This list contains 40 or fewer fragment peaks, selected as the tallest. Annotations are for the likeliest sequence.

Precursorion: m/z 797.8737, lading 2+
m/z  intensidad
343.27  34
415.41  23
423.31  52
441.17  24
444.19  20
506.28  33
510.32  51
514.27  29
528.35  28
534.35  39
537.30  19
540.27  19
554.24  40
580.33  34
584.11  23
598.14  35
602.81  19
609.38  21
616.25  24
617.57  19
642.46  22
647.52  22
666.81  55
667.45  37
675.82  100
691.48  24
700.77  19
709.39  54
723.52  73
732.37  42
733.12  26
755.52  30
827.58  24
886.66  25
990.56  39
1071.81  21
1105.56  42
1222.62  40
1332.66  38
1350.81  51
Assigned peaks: b6 = 709.39; b12 = 1350.81; b10-18 = 1105.56; b11 = 1222.62; b9-18 = 990.56; b12-18 = 1332.66; b3-18 = 343.27; b4-18 = 506.28; y8 = 886.66; b6-18 = 691.48; y10 = 1071.81
Best candidate: EC(+57.02)AYGKPSDDVQIL
ID confidence: 0.99
Chemical formula: C68H107N17O25S
Calculated monoisotopic mass: 1593.7345 Da
Explained intensity: 29%
Protein's organism: Drosophila melanogaster

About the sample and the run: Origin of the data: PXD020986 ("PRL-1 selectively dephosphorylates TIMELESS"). The biological material was derived from Drosophila melanogaster. Conditions of this sample: strain: S2; material: cells, immunoprecipitated gel band. Protein cleavage by trypsin. Precursors were fragmented using CID; instrument: LTQ Orbitrap Elite. Low-resolution MS/MS; allow 0.5 m/z on fragment masses.